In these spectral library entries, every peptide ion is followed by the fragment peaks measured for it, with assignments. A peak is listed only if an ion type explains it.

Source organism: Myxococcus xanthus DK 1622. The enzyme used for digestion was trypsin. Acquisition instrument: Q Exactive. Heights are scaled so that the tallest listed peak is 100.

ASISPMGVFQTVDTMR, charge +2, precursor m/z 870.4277
120.081/15 imm. F
159.077/12 b2
173.129/10 internal SI-CO
175.119/26 y1
185.093/10 internal SP
201.105/14 internal PM-CO
201.123/26 internal SI
229.100/12 internal PM
254.150/38 b3-H2O
272.160/11 b3
341.183/12 b4-H2O
359.194/23 b4
385.190/16 internal PMGV
407.207/26 y3
522.233/15 y4
621.302/11 y5
691.333/37 y12++
722.350/23 y6
734.849/11 y13++
850.407/22 y7
997.478/83 y8
1096.540/16 y9
1153.567/53 y10
1284.608/21 y11
1381.662/100 y12
1468.692/21 y13
Posterior probability: 0.99

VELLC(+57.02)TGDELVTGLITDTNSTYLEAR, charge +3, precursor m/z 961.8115
199.180/5 internal LL-CO
201.124/17 a2
215.139/5 internal IT
227.175/5 internal LL
229.118/49 b2
246.157/26 y2
254.150/6 internal TGL-H2O
272.161/7 internal TGL
284.197/7 internal GLI
342.203/45 b3
375.199/16 y3
455.285/8 b4
488.284/14 y4
615.314/8 b5
651.349/18 y5
752.397/21 y6
839.419/28 y7
953.468/31 y8
1017.466/20 b9
1054.514/36 y9
1112.543/7 b10-H2O
1130.536/27 b10
1169.552/47 y10
1252.564/11 y11-H2O
1270.592/100 y11
1369.668/8 b13-H2O
1383.674/38 y12
1387.682/19 b13
1553.770/7 y14
Posterior probability: 0.99

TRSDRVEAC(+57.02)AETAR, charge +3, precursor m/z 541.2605
112.087/16 imm. R-NH3
133.043/15 imm. C(cam)
158.092/26 y1-NH3
175.119/100 y1
241.129/19 b2-NH3
308.662/19 b5++
347.205/26 y3
414.205/14 b7-NH3++
422.715/23 b7++
458.235/7 b8++
460.214/21 b4
476.248/23 y4
535.261/21 prec-H2O+++
535.583/23 prec-NH3+++
547.284/39 y5
573.767/8 b10++
581.782/27 y10++
599.290/19 b5-NH3
638.292/54 b11++
679.811/18 b12-H2O++
682.815/49 y12++
688.816/33 b12++
707.318/25 y6
724.335/26 b13++
752.354/7 y13-NH3++
778.348/31 y7
827.405/16 b7-NH3
898.443/8 b8-NH3
907.394/14 y8
Posterior probability: 0.99